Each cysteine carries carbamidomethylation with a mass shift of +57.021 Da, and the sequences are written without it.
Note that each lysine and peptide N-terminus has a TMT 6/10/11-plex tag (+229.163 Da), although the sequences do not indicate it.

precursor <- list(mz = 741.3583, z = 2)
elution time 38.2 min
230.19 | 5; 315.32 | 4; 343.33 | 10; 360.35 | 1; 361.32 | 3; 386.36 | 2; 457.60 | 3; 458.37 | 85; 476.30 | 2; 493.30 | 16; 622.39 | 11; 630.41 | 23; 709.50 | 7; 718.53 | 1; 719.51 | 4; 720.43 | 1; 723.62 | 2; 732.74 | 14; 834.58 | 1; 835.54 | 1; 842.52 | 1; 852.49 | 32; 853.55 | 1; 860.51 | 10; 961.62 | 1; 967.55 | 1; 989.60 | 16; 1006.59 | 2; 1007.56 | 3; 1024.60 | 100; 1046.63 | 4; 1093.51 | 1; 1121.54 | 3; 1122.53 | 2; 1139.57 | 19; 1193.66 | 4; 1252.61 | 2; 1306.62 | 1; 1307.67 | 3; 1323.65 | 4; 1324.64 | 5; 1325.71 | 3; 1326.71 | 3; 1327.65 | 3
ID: LN(deam)GDTEEGFNR [99%]
Mods: deamidation on N2 | Chemical formula: C59[13C]4H97N16[15N]O24 | Calculated monoisotopic mass: 1480.6997 Da | Explained intensity: 86% | Bonds covered: 9 of 10 | Organism: Homo sapiens | Neutral mass: 1480.702 Da | Order taken from the database: T5-E6
Fragment ions: 315.32 is a1, 343.33 is b1, 458.37 is b2, 476.30 is y4-NH3, 493.30 is y4, 622.39 is y5, 630.41 is b4, 732.74 is prec-H2O++, 842.52 is b6-H2O, 852.49 is y7, 853.55 is y7 M+1, 860.51 is b6, 967.55 is y8, 989.60 is b7, 1006.59 is y9-H2O, 1007.56 is y9-NH3, 1024.60 is y9, 1046.63 is b8, 1121.54 is y10-H2O, 1139.57 is y10, 1193.66 is b9, 1307.67 is b10

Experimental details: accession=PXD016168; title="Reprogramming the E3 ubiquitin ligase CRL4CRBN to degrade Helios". The sample analysed here came from Homo sapiens. Conditions of this sample: run type: fraction series; strain: Jurkat; material: cells; health: T-cell acute lymphoblastic leukemia cell line; time: 4 hours; tmt channels: vehicle (DMSO) x3, ALV1 1 µM, ALV2 1 µM; fraction: 16. Enzyme: trypsin. Note that the data were acquired on Orbitrap Fusion Lumos with CID fragmentation. MS2 resolution: low (0.5 m/z tolerance).